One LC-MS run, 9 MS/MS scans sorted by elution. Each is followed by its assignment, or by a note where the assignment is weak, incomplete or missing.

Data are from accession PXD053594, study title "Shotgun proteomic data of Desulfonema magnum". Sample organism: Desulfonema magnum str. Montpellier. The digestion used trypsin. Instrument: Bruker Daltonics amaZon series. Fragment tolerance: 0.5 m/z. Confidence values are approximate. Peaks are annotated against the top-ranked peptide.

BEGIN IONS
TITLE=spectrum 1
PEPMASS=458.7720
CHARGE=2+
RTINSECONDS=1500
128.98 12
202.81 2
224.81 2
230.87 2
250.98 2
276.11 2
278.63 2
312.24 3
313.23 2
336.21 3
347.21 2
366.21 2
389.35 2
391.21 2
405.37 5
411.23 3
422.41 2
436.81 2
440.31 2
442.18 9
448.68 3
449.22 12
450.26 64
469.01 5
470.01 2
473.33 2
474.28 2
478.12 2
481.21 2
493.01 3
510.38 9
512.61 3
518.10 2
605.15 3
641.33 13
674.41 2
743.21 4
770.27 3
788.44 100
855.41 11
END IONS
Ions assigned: 312.24 [y2]; 411.23 [y3]; 510.38 [y4]; 641.33 [y5]; 788.44 [y6]; 276.11 [b2]
Likeliest peptide: KFMVVHR, 0.90

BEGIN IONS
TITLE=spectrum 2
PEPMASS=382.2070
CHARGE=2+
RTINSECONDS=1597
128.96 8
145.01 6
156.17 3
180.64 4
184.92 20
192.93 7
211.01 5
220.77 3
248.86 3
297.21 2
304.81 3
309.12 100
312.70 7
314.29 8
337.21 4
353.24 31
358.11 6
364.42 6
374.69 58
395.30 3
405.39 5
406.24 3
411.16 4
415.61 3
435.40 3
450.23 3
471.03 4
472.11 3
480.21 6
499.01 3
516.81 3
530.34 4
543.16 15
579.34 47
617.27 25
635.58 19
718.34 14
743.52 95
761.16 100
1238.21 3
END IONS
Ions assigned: no ion series assigned
Likeliest peptide: no reliable match

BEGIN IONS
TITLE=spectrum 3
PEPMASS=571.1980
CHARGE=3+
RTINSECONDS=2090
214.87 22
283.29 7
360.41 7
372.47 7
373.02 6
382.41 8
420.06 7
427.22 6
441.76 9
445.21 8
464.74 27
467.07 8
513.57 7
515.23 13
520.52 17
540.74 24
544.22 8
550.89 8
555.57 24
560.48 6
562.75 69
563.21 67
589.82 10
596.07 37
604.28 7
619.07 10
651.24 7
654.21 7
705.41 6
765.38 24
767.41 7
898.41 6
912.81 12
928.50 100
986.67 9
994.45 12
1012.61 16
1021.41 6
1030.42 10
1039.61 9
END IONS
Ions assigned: no ion series assigned
Likeliest peptide: no peptide assigned

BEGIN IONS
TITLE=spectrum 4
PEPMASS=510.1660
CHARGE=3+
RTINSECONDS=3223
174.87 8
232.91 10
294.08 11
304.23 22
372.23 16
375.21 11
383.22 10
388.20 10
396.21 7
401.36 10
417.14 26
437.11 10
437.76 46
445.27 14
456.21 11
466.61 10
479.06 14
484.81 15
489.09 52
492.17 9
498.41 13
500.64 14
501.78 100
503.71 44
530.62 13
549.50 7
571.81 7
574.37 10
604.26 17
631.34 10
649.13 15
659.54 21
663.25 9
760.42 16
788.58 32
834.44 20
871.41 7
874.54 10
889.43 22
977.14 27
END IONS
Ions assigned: no ion series assigned
Likeliest peptide: unassigned

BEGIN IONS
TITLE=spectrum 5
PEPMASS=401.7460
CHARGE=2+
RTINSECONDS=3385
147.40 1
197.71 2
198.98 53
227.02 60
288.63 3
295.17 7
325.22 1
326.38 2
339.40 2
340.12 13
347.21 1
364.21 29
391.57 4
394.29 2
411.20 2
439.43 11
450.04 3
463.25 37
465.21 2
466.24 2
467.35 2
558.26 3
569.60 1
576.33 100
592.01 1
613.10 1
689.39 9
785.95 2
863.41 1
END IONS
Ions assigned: 364.21 [y3]; 463.25 [y4]; 576.33 [y5]; 288.63 [y5^2+]; 689.39 [y6]; 227.02 [b2]; 340.12 [b3]; 439.43 [b4]; 558.26 [y5-18]; 198.98 [a2]
Likeliest peptide: ILIVGC[+57.0215]K, 0.85; else anything else, 0.15

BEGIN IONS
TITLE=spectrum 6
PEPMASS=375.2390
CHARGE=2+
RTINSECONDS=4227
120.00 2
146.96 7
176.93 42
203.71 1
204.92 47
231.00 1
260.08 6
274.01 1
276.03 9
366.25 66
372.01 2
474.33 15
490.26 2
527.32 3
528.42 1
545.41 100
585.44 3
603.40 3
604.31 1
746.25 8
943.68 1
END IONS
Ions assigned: 146.96 [y1]; 260.08 [y2]; 474.33 [y4]; 545.41 [y5]; 204.92 [b2]; 276.03 [b3]; 490.26 [b5]; 603.40 [b6]; 527.32 [y5-18]; 585.44 [b6-18]; 176.93 [a2]; 366.25 [precursor-18^2+]; 120.00 [Imm-F]; 604.31 [b6 M+1]
Likeliest peptide: GFATILK, 0.80; else anything else, 0.20

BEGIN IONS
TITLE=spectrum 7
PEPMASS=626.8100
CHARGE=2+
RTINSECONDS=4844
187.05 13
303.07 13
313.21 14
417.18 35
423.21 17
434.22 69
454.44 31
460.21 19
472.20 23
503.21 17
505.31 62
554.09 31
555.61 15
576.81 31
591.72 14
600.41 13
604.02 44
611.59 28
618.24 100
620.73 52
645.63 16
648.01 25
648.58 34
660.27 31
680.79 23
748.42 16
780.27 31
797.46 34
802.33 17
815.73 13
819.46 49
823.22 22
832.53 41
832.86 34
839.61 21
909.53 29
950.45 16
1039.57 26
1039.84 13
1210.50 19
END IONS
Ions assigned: 303.07 [y2]; 434.22 [y3]; 505.31 [y4]; 1039.57 [y8]; 472.20 [b4]; 748.42 [b6]; 819.46 [b7]; 950.45 [b8]; 417.18 [y3-17]; 802.33 [b7-17]
Likeliest peptide: NVEEYIAMQR, 0.95

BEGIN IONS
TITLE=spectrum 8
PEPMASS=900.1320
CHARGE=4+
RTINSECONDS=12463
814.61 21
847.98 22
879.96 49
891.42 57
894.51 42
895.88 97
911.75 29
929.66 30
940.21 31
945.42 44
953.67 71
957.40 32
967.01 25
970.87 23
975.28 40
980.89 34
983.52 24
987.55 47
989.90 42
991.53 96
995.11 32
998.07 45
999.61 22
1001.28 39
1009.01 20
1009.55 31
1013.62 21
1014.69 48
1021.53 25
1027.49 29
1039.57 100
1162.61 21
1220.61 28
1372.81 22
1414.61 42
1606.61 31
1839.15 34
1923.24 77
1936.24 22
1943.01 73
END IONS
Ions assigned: no ion series assigned
Likeliest peptide: unassigned

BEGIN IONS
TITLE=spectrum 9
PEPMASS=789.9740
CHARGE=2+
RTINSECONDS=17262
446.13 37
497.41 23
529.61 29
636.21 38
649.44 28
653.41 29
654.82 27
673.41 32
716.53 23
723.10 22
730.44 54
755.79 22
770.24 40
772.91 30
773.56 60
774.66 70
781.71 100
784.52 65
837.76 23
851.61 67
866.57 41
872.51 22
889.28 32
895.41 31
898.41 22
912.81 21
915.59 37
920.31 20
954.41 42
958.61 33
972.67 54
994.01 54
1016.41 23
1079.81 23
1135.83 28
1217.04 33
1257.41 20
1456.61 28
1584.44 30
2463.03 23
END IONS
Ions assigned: no ion series assigned
Likeliest peptide: unidentified